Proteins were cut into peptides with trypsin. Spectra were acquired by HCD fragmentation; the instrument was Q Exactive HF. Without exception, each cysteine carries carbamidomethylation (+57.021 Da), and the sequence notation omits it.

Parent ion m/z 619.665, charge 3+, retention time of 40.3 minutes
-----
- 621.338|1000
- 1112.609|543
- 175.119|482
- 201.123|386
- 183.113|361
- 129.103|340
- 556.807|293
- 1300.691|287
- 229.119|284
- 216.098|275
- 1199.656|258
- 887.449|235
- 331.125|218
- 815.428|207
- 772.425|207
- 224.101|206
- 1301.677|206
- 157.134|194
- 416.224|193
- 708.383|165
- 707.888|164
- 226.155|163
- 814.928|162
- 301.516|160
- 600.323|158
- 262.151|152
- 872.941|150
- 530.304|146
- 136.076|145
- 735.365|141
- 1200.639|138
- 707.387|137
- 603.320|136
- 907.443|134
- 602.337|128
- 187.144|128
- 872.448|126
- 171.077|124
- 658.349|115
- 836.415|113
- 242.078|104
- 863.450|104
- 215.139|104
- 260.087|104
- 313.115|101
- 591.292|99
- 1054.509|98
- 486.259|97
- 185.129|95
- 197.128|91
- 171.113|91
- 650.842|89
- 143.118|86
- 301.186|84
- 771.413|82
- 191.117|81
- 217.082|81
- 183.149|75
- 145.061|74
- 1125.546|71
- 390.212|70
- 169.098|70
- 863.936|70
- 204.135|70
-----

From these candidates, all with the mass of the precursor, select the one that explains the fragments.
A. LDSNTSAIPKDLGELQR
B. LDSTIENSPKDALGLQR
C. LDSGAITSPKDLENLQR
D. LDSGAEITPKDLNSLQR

Chosen: C (LDSGAITSPKDLENLQR).

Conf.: high
Peak identities: 175.119 = y1 | 201.123 = a2 | 216.098 = SGA internal | 229.119 = b2 | 242.078 = DSG-H2O internal | 260.087 = DSG internal | 331.125 = DSGA internal | 486.259 = KDLE internal | 530.304 = y4 | 556.807 = y9++ | 600.323 = y10++ | 650.842 = y11++ | 658.349 = b7 | 707.387 = y12++ | 707.888 = y12++ iso1 | 708.383 = y12++ iso2 | 771.413 = y14++ | 772.425 = y6 | 814.928 = y15++ | 815.428 = y15++ iso1 | 863.450 = y16-H2O++ | 863.936 = y16-NH3++ | 872.448 = y16++ | 887.449 = y7 | 1112.609 = y9 | 1199.656 = y10 | 1300.691 = y11